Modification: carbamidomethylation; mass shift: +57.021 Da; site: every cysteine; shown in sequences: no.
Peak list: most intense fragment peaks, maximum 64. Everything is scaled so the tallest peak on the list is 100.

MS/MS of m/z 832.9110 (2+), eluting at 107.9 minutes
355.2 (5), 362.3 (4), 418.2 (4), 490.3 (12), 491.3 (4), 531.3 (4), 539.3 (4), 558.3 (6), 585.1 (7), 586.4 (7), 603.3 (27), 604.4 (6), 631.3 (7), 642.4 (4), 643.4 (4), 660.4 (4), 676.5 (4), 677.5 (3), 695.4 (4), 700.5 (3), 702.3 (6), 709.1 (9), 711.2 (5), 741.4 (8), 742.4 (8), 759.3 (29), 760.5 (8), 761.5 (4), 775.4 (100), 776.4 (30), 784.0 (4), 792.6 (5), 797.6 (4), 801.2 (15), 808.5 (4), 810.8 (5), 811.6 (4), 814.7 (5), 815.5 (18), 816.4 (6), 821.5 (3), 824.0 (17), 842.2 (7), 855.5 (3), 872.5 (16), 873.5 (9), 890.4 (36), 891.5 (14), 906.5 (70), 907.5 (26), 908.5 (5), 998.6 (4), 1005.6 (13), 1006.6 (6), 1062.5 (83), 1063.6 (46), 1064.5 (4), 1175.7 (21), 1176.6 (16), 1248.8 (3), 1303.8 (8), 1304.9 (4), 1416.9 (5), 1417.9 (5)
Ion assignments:
ion	m/z
y6	775.4
y9	1062.5
y7	906.5
y9 isotope	1063.6
b8	890.4
y6 isotope	776.4
b7	759.3
b5	603.3
y7 isotope	907.5
y10	1175.7
parent-H2O++	824.0
b8-H2O	872.5
y10 isotope	1176.6
b8 isotope	891.5
y8	1005.6
b4	490.3
y12++	709.1
b7-NH3	742.4
y11	1303.8
b7 isotope	760.5
b7-H2O	741.4
b5 isotope	604.4
y8 isotope	1006.6
y12	1416.9
y12 isotope	1417.9
b3	362.3
y3	418.2
b6-H2O	642.4
b6	660.4
b4 isotope	491.3
y4	531.3
y11 isotope	1304.9
Candidate sequences:
1. TM(ox)LQIGVMPM(ox)LNER (prob. 0.99)
PTMs: oxidation on M2 and oxidation on M10; Precursor mass error: -1.3 ppm; Share of listed intensity explained: 78%; Bonds covered: 9 of 13; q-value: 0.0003; From protein: Phospholipid transfer protein (PLTP, P55058); Position in protein: 416-429; Taxon: Homo sapiens; Neutral mass: 1663.807 Da

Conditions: The biological source of the sample is Homo sapiens. 100 µg protein extract separated on 10% SDS-PAGE; each lane cut into 22 bands, in-gel trypsin digestion; label-free LC-MS/MS on LTQ or LTQ Orbitrap Velos. Sample details: material: carotid atherosclerotic plaque tissue; clinical group: carotid atherosclerosis; method: SDS-PAGE in-gel tryptic digest, label-free LC-MS/MS; fraction: gel band 4. Proteolysis: trypsin. Fragmentation was carried out by CID. Fragment m/z values are accurate only to about 0.5.